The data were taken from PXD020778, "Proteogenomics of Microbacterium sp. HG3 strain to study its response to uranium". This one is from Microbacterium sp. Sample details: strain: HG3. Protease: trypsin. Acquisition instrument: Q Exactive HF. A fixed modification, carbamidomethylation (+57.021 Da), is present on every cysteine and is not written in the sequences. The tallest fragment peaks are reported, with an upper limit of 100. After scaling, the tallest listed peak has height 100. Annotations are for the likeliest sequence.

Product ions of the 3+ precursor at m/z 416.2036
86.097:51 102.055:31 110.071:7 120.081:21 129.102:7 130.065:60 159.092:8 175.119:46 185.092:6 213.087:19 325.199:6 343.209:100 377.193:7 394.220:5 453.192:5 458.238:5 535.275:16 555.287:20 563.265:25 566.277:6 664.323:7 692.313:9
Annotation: {"102.055": "imm(E)", "159.092": "imm(W)", "175.119": "y1", "185.092": "int(PD-CO)", "213.087": "int(PD)", "325.199": "y3-H2O", "343.209": "y3", "377.193": "b3", "458.238": "y4", "555.287": "y5", "664.323": "a5", "692.313": "b5"}
Sequence: RYGWEPDPAR
Confidence: confident
Molecular formula: C56H79N17O16
Calculated monoisotopic mass: 1245.5891 Da
Mass error: -0.1 ppm
Explained intensity: 57%
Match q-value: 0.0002
Measured neutral mass: 1245.589 Da
Order not shown by the fragments: R1-G3, W4-E5, P8-A9